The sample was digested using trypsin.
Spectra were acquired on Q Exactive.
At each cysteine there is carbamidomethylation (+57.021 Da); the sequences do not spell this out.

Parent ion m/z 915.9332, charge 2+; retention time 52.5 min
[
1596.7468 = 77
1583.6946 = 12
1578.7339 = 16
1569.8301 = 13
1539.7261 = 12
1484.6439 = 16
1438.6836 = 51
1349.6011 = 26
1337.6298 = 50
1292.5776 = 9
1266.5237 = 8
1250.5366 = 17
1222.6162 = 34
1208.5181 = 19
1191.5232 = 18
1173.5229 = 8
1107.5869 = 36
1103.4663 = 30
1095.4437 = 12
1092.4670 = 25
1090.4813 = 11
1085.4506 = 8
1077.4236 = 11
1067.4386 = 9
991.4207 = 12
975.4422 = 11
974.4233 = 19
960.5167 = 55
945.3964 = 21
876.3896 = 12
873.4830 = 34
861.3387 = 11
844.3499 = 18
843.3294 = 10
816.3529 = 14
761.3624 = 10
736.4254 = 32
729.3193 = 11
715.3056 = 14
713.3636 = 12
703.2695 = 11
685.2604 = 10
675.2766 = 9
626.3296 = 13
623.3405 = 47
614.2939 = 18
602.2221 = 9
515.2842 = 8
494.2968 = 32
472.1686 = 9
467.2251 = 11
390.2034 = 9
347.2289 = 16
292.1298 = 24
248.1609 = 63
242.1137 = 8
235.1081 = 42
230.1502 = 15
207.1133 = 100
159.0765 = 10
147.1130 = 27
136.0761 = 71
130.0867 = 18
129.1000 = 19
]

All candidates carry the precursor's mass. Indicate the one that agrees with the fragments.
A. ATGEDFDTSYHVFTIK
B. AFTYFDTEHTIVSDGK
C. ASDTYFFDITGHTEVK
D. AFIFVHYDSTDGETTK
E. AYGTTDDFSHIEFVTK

E (AYGTTDDFSHIEFVTK). Matched b and y ion counts: 1 for A, 1 for B, 2 for C, 3 for D and 20 for E.

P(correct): 0.99
Peak assignments:
m/z 147.1130: y1
m/z 248.1609: y2
m/z 347.2289: y3
m/z 494.2968: y4
m/z 623.3405: y5
m/z 736.4254: y6
m/z 873.4830: y7
m/z 960.5167: y8
m/z 1107.5869: y9
m/z 1222.6162: y10
m/z 1337.6298: y11
m/z 1438.6836: y12
m/z 1539.7261: y13
m/z 1596.7468: y14
m/z 235.1081: b2
m/z 292.1298: b3
m/z 1095.4437: b10
m/z 1208.5181: b11
m/z 1484.6439: b13
m/z 1583.6946: b14
m/z 130.0867: y1-NH3
m/z 230.1502: y2-H2O
m/z 761.3624: y13-H2O(2+)
m/z 1578.7339: y14-H2O
m/z 1077.4236: b10-H2O
m/z 207.1133: a2
m/z 1067.4386: a10
m/z 159.0765: int. GT
m/z 390.2034: int. IEF
m/z 467.2251: int. SHIE
m/z 136.0761: immonium Y